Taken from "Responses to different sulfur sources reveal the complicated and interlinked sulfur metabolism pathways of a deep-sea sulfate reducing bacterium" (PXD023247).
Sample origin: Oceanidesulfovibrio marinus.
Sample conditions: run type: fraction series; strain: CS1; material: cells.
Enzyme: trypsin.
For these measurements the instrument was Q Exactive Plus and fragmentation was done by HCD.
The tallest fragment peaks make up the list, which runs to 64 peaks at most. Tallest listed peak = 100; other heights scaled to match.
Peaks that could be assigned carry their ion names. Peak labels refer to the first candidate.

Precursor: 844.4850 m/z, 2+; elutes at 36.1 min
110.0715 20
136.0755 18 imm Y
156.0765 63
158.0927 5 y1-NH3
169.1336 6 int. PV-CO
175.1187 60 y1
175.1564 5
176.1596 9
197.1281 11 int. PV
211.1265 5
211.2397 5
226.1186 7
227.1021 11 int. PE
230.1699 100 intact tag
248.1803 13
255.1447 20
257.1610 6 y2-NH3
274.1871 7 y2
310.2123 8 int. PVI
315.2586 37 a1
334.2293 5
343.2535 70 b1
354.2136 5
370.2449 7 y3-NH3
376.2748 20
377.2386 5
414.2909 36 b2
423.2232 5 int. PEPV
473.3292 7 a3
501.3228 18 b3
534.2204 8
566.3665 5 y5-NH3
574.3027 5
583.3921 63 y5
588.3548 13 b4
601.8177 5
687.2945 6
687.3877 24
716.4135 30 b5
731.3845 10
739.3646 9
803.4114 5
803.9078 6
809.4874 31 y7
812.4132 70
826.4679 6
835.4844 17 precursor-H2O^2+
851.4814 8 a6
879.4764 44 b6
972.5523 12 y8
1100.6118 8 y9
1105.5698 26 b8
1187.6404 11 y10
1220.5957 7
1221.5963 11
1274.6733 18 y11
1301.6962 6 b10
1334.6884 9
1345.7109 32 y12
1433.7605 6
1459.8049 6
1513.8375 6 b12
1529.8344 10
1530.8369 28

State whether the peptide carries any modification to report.
Yes. The peptide carries the following: a TMT 6/10/11-plex tag on the N-terminus.

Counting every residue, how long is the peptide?
Peptide length = 13 residues.

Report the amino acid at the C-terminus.
Arginine [R].

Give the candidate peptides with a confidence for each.
(+229.16)-IASSQYPEPVIVR, probability 0.99

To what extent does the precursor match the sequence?
Theory gives m/z 844.4827; the error is then +2.8 ppm.